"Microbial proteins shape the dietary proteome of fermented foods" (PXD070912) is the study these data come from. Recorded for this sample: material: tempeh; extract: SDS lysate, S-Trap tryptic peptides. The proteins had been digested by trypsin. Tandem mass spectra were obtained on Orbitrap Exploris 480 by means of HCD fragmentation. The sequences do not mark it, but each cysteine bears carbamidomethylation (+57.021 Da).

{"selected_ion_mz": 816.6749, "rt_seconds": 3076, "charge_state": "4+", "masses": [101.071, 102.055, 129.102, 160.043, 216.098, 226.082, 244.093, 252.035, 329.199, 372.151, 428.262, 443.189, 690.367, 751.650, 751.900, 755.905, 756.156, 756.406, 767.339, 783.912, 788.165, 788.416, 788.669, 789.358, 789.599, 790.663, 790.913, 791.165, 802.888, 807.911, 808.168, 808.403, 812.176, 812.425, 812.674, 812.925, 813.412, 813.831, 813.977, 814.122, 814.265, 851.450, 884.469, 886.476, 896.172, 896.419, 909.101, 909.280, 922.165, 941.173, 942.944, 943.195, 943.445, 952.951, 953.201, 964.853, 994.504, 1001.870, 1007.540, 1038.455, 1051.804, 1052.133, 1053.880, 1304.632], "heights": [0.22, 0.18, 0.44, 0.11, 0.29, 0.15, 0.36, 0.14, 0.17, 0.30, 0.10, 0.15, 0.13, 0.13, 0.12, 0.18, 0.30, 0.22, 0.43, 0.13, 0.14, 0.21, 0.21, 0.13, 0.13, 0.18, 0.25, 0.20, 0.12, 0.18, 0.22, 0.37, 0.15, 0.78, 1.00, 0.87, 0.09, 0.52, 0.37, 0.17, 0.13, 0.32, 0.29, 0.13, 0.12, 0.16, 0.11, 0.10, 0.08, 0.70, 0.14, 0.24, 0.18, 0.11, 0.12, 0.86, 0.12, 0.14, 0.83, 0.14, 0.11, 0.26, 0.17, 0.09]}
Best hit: NEQAGLVGHRDVTDVTGDRGVTVTETKVPGR, probability 0.90
Mods: none
Error: +1.6 ppm
Intensity explained: 57%
Bond coverage: 10 of 30
Stretches of unproven order: G8-D14, V15-K27, P29-R31
What each peak is:
imm(Q): 101.071
imm(E): 102.055
a2: 216.098
b2-H2O: 226.082
b2: 244.093
y3: 329.199
b3: 372.151
y4: 428.262
b4: 443.189
y29^4: 755.905
y29^4 13C: 756.156
y29^4 13C2: 756.406
y30^4: 788.165
y30^4 13C: 788.416
y30^4 13C2: 788.669
parent-H2O^4: 812.176
parent-NH3^4: 812.425
parent-NH3^4 13C: 812.674
parent-NH3^4 13C2: 812.925
y24^3: 851.450
y25^3: 884.469
y17^2: 886.476
y26^3: 922.165
y27^3: 941.173
y28^3: 964.853
y29^3: 1007.540